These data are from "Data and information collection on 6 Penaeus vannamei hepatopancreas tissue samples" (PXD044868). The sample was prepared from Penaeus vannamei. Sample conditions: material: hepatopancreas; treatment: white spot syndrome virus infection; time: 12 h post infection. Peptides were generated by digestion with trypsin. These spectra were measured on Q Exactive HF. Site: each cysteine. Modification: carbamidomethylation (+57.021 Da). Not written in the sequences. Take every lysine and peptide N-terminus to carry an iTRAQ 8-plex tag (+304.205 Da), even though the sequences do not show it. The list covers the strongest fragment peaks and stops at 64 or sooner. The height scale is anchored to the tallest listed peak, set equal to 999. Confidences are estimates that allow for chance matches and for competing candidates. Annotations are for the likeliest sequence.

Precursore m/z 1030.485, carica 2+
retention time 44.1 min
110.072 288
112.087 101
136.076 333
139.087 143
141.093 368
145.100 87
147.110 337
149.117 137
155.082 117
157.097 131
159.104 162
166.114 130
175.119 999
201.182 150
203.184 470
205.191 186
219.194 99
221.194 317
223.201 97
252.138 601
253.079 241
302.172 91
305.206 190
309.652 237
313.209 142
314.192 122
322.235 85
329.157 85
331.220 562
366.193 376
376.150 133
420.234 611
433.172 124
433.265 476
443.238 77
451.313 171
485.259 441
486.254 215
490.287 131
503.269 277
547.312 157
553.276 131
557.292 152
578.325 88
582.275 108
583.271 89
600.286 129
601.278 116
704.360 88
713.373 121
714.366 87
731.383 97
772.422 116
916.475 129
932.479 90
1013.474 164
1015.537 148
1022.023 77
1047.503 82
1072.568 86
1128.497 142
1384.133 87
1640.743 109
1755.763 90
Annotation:
m/z 110.072: immonium H
m/z 112.087: immonium R-NH3
m/z 136.076: immonium Y
m/z 175.119: y_1
m/z 420.234: b_1
m/z 557.292: b_2
m/z 704.360: b_3
m/z 932.479: b_5
m/z 1013.474: y_8
m/z 1047.503: b_6
m/z 1128.497: y_9
m/z 1640.743: y_13
Likeliest peptide: DHFLDDM(+15.99)SLEAYQR
Posterior probability: 65%
Next best: none of these (35%)
Observed mass: 2058.955 Da